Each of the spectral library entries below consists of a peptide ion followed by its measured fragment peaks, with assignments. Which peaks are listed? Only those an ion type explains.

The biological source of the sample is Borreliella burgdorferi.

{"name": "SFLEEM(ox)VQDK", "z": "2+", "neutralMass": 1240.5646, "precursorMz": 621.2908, "moz": [86.10, 102.06, 120.08, 129.10, 130.09, 147.11, 200.14, 207.11, 215.14, 228.14, 233.17, 235.11, 243.13, 244.09, 261.16, 262.14, 348.19, 372.19, 373.17, 390.20, 489.27, 636.30, 701.35, 747.34, 765.35, 830.39, 852.39, 876.38, 894.39, 943.48, 1007.47], "i": [35, 5, 16, 35, 14, 24, 5, 100, 9, 5, 6, 51, 10, 4, 7, 8, 6, 5, 7, 11, 15, 10, 16, 5, 33, 22, 5, 9, 47, 24, 38], "annotation": ["imm L/I", "imm E", "imm F", "y1-H2O", "y1-NH3", "y1", "internal-VQ-CO", "a2", "internal-LE-CO", "internal-VQ", "internal-FL-CO", "b2", "internal-LE", "internal-QD", "internal-FL", "y2", "b3", "y3-H2O", "y3-NH3", "y3", "y4", "y5", "y6-CH4SO", "y6-H2O", "y6", "y7-CH4SO", "b7", "y7-H2O", "y7", "y8-CH4SO", "y8"]}
Confidence: 99%

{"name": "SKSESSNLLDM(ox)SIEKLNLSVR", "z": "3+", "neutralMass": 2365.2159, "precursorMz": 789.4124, "moz": [175.12, 198.12, 216.13, 303.17, 361.22, 501.23, 519.24, 588.35, 701.43, 767.42, 829.53, 833.40, 936.02, 958.57, 968.02, 1044.05, 1071.65, 1076.05, 1131.59, 1158.69, 1241.72, 1305.72, 1356.75, 1420.75, 1469.83, 1533.83], "i": [27, 19, 65, 17, 19, 17, 45, 53, 79, 15, 62, 23, 18, 100, 18, 38, 43, 45, 15, 51, 40, 17, 64, 31, 39, 24], "annotation": ["y1", "b2-H2O", "b2", "b3", "y3", "b5-H2O", "b5", "y5", "y6", "y13^2", "y7", "b8", "y17-CH4SO^2", "y8", "y17^2", "y19-CH4SO^2", "y9", "y19^2", "y20-NH3^2", "y10", "y11-CH4SO", "y11", "y12-CH4SO", "y12", "y13-CH4SO", "y13"]}
Confidence: 99%

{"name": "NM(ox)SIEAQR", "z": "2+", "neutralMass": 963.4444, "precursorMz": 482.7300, "moz": [84.04, 86.10, 87.06, 101.07, 102.05, 158.09, 175.12, 198.09, 245.06, 262.09, 285.12, 286.15, 303.18, 331.11, 349.12, 374.21, 450.73, 485.25, 503.26, 616.34, 685.36, 686.36, 703.37], "i": [13, 24, 10, 9, 9, 4, 21, 11, 6, 28, 4, 4, 9, 7, 4, 30, 5, 9, 58, 44, 7, 4, 100], "annotation": ["imm E-H2O", "imm L/I", "a1", "imm Q", "imm E", "y1-NH3", "y1", "b2-CH4SO", "b2-NH3", "b2", "b3-CH4SO", "y2-NH3", "y2", "b3-H2O", "b3", "y3", "prec-CH4SO^2", "y4-H2O", "y4", "y5", "y6-H2O", "y6-H2O iso1", "y6"]}
Confidence: 99%